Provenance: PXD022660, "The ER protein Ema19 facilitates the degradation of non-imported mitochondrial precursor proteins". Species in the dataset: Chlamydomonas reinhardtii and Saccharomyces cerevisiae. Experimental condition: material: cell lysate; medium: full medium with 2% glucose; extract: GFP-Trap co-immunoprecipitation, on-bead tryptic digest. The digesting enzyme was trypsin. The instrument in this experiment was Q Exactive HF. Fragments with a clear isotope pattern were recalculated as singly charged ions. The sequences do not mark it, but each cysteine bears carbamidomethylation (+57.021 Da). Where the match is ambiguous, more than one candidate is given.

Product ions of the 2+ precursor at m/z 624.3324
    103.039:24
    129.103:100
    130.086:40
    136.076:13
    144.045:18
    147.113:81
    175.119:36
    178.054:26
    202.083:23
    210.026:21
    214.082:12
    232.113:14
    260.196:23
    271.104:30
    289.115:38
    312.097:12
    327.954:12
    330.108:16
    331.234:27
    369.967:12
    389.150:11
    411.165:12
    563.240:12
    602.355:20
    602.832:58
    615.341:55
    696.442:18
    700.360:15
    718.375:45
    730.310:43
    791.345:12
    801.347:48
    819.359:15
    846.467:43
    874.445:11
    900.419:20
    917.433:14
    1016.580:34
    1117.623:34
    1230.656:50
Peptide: [+43.0058]-STGLKNASDALK (0.90)
Matched intensity: 47%
Backbone bonds with an ion: 8 of 11
Protein match: Small ribosomal subunit protein eS1B (RPS1B, P23248)
Protein's organism: Saccharomyces cerevisiae
Neutral mass: 1246.650 Da
Residues the ladder does not order: N6-D9
Annotation:
- 147.113: y1
- 260.196: y2
- 331.234: y3
- 718.375: y7
- 846.467: y8
- 1016.580: y10
- 1117.623: y11
- 289.115: b3
- 917.433: b9
- 129.103: y1-H2O
- 130.086: y1-NH3
- 700.360: y7-H2O
- 214.082: b2-H2O
- 271.104: b3-H2O